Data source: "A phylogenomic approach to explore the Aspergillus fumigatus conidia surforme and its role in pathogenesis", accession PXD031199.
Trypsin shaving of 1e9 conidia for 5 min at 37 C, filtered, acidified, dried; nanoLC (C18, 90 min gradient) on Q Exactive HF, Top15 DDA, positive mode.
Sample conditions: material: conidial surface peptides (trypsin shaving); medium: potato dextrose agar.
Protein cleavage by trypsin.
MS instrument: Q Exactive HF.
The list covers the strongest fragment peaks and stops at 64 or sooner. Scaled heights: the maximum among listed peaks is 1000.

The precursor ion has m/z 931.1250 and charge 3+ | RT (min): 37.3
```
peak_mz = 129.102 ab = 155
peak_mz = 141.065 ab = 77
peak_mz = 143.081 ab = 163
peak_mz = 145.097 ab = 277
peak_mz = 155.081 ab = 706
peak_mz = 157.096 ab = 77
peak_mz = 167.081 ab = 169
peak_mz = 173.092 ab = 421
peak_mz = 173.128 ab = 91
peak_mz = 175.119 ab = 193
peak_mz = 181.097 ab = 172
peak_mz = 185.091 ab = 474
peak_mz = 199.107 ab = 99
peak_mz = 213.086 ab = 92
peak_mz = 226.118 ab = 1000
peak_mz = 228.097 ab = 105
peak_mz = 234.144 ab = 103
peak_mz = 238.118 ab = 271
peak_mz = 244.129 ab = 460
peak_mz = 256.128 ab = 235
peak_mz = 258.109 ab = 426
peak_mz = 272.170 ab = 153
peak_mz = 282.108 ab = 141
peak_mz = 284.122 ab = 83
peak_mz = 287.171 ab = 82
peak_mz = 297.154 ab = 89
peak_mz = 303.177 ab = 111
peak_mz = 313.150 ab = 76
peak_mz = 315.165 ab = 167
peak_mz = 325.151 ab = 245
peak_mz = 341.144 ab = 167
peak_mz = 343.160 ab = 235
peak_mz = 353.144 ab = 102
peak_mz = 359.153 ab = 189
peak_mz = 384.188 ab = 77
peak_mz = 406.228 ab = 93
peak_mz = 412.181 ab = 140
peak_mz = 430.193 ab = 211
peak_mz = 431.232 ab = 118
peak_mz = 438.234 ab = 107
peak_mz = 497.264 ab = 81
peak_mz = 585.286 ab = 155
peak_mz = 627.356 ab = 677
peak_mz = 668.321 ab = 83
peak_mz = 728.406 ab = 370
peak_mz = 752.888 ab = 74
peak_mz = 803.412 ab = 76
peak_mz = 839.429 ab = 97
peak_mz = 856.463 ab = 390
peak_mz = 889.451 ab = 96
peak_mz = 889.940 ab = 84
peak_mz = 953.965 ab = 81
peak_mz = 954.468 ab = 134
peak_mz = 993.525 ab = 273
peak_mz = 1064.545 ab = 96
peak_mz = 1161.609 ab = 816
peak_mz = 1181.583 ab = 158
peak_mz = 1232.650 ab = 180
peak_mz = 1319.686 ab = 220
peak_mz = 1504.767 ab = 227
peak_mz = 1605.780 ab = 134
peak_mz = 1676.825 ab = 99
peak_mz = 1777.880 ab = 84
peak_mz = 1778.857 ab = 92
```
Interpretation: ATAADPSASIETATGQSAPAHQTPVQQR (very strong)
Elemental formula: C115H187N37O44; Matched intensity: 86%; Cleavages seen: 20 of 27; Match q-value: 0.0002; Order not shown by the fragments: A1-T2, P6-I10, G15-Q16, P24-V25
Peak labels: 226.118 [b3-H2O] | 1161.609 [y10] | 155.081 [b2-H2O] | 627.356 [y5] | 185.091 [internal-PS] | 244.129 [b3] | 258.109 [internal-AAD] | 173.092 [b2] | 856.463 [y7] | 728.406 [y6] | 145.097 [a2] | 993.525 [y8] | 238.118 [internal-PSA-H2O] | 343.160 [internal-PSAS] | 256.128 [internal-PSA] | 1504.767 [y14] | 1319.686 [y12] | 430.193 [b5] | 175.119 [y1] | 359.153 [internal-TAAD] | 1232.650 [y11] | 181.097 [internal-TP-H2O] | 167.081 [internal-PS-H2O] | 315.165 [b4] | 143.081 [internal-AA] | 1181.583 [y23(2+)] | 585.286 [internal-PSASIE] | 412.181 [b5-H2O] | 1605.780 [y15] | 954.468 [y18(2+)+i] | 431.232 [y3] | 303.177 [y2] | 199.107 [internal-TP] | 1676.825 [y16] | 839.429 [y7-NH3] | 889.451 [y17(2+)] | 1064.545 [y9] | 213.086 [internal-DP] | 297.154 [b4-H2O] | 1777.880 [y17] | 284.122 [internal-ADP] | 287.171 [a4] | 497.264 [y8(2+)] | 953.965 [y18(2+)] | 157.096 [internal-PS-CO] | 384.188 [internal-QSAP] | 803.412 [y15(2+)] | 752.888 [y14(2+)]